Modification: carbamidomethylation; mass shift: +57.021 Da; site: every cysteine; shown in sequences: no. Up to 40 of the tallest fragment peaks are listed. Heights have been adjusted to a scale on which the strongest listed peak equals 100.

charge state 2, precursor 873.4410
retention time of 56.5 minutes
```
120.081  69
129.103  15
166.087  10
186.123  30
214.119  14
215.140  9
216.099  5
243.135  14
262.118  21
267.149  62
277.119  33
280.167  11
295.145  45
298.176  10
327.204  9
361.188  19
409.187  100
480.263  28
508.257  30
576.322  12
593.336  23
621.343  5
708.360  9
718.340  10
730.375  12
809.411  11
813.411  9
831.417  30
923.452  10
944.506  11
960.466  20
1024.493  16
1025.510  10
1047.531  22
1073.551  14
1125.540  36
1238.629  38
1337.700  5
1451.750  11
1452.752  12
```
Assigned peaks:
166.087,y1
593.336,y5
708.360,y6
809.411,y7
923.452,y8
1024.493,y9
1125.540,y10
1238.629,y11
1337.700,y12
295.145,b2
409.187,b3
508.257,b4
621.343,b5
1451.750,b13
277.119,y2-H2O
267.149,a2
480.263,a4
186.123,GK internal
214.119,NV internal
215.140,LT internal
216.099,TN internal
243.135,IE internal
262.118,FN internal
327.204,NVL internal
361.188,FNV internal
120.081,F immonium
1452.752,b13 isotope
Candidates, best first:
1. FFNVLTTNTDGKIEF, 0.99
Mods: none | Formula: C81H120N18O25 | Calculated monoisotopic mass: 1744.8672 Da | Mass error: +0.1 ppm | Share of listed intensity explained: 79% | Protein match: Gamma-glutamyl hydrolase (GGH, Q92820) | Residues: 213-227 | Taxon: Homo sapiens | Neutral mass: 1744.867 Da

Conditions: The analysed material came from Homo sapiens. MS2 fragmentation method: HCD.